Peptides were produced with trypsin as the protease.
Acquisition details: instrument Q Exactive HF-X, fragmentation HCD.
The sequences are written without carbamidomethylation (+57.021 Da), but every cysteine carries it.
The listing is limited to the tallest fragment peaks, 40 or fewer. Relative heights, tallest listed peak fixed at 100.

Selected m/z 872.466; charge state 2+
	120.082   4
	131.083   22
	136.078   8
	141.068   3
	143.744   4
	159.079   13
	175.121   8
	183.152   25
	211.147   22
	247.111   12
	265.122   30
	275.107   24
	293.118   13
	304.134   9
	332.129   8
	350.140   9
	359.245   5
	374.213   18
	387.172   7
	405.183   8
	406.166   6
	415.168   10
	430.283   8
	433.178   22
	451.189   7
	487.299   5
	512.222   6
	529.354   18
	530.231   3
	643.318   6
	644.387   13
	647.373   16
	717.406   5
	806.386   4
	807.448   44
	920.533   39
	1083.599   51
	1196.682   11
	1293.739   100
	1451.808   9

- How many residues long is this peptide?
  Residues: 15.

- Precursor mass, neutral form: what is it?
  1742.917 Da, i.e. (m/z − 1.00728) × 2.

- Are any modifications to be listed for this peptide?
  Negative.

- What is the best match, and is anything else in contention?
  1. EYGTPLYIYDVAAIR [very strong, 99%]

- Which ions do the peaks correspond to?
  131.083	int(GT-CO)
136.078	imm(Y)
141.068	int(GT-H2O)
159.079	int(GT)
175.121	y1
183.152	int(PL-CO)
211.147	int(PL)
265.122	a2
275.107	b2-H2O
293.118	b2
332.129	b3-H2O
350.140	b3
359.245	y3
374.213	int(PLY)
430.283	y4
433.178	b4-H2O
451.189	b4
487.299	int(PLYI)
529.354	y5
530.231	b5-H2O
643.318	b6-H2O
644.387	y6
647.373	y11 2+
717.406	y13-H2O 2+
806.386	b7-H2O
807.448	y7
920.533	y8
1083.599	y9
1196.682	y10
1293.739	y11
1451.808	y13